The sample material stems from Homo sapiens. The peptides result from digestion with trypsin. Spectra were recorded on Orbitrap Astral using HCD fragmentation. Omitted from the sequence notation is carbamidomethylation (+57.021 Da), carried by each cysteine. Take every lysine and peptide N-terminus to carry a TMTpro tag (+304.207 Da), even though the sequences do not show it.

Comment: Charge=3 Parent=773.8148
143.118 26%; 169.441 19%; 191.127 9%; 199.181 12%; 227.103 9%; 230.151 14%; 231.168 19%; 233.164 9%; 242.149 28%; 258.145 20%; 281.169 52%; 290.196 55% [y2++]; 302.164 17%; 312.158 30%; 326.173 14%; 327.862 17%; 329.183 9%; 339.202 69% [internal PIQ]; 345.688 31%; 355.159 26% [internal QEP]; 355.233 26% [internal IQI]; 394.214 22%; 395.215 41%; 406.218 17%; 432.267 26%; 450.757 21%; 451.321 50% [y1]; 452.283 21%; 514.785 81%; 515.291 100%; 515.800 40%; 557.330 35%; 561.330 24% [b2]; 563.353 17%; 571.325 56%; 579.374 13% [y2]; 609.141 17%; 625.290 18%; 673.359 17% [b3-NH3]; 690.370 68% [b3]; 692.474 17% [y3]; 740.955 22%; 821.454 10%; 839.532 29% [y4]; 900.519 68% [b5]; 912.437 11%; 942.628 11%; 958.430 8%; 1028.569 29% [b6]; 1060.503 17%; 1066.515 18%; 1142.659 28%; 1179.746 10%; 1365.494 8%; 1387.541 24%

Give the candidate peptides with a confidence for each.
QQEPIQILLIFLQK (firm, 99%)

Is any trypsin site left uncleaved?
No, none.

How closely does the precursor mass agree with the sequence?
theoretical_mz=773.8147; error=+0.1 ppm.

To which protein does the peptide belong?
SCY1-like protein 2 (SCYL2, Q6P3W7), residues 419 to 432.

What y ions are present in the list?
y1, y2, y3 and y4.